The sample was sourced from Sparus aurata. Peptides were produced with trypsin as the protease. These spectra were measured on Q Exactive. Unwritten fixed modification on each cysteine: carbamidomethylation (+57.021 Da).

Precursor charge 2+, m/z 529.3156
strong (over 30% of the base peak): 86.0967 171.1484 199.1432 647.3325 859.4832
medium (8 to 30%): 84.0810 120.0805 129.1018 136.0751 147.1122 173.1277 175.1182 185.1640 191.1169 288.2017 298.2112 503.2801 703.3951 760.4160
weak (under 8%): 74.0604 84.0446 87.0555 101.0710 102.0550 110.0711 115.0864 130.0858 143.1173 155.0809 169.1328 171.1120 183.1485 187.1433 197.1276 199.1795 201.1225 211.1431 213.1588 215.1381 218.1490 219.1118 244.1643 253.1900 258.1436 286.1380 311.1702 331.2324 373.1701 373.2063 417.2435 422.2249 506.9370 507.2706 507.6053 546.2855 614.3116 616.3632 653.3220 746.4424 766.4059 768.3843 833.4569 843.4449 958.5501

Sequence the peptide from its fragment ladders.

The neutral mass calculated from the precursor m/z 529.3156 and charge 2+ is 1056.617 Da.

Take water plus a proton (19.018) as the start and read the y series from the C-terminus:
y1 175.1182: +156.1004 = R
y2 288.2017: +113.0835 = L/I
y3 417.2435: +129.0418 = E
y4 546.2855: +129.0420 = E
y5 647.3325: +101.0470 = T
y6 760.4160: +113.0835 = L/I
y7 859.4832: +99.0672 = V
y8 958.5501: +99.0669 = V
Delta (MH+ - last y): 99.07 = V

b series (read from the N-terminus; start 1.007, a proton):
b2 199.1432: +198.1359 = possibly V + V
b3 298.2112: +99.0680 = V

VVVITEELR, calculated mass 1056.618 Da, is the peptide that was matched. The masses do not tell L from I, so that choice is not read from the ladders.

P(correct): 99%
Matched peaks:
L/I immonium 86.0967
a2 171.1484
b2 199.1432
y7 859.4832
y5 647.3325
y6 760.4160
int. VI-CO 185.1640
y1 175.1182
b3 298.2112
y2 288.2017
E-H2O immonium 84.0446
int. VI 213.1588
E immonium 102.0550
int. IT-H2O 197.1276
y4 546.2855
y3 417.2435
T immonium 74.0604
int. IT 215.1381
y8 958.5501
int. IT-CO 187.1433